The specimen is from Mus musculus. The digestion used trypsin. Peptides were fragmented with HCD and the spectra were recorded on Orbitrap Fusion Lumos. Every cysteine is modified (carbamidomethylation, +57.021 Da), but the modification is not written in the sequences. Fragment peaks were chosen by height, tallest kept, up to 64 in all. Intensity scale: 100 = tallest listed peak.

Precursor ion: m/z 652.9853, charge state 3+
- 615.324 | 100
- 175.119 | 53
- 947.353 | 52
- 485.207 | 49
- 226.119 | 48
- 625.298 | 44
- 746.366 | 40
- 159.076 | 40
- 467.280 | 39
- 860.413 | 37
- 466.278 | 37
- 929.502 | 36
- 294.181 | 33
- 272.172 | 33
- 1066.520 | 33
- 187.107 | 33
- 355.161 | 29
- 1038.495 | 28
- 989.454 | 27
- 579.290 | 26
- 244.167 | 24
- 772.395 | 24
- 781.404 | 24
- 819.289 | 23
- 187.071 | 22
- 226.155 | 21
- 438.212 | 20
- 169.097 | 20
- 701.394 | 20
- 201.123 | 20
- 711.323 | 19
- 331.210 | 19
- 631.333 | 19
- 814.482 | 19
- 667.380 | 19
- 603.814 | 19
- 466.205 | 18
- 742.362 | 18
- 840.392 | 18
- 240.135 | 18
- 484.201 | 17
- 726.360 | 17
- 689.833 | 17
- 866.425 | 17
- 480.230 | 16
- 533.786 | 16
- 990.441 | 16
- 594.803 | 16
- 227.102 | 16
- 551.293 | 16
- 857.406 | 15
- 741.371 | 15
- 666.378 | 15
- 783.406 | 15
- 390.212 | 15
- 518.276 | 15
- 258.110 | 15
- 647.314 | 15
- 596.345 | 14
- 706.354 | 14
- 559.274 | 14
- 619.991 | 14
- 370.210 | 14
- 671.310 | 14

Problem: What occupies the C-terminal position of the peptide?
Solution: Lysine, symbol K.

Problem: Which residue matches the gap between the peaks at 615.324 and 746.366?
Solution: The residue mass of methionine (M) is 131.040, which matches the gap of 131.042.

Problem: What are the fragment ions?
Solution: 294.181 y_2 +FK | 518.276 y_4 +SH | 615.324 y_5 +P | 746.366 y_6 +M | 860.413 y_7 +N | 989.454 y_8 +E | 559.274 y_9^2 +K | 689.833 y_11^2 +FN | 466.205 b_4 | 579.290 b_5 +L | 726.360 b_6 +F | 840.392 b_7 +N | 711.323 b_12-H2O^2 | 187.107 a_2 | 438.212 a_4 | 551.293 a_5 | 647.314 precursor-NH3^3 | 390.212 FNK internal

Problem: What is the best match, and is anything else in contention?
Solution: {"VDNHLFNKENMPSHFK": 0.99}

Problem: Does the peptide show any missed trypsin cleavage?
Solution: Count: 1. Location: after K8.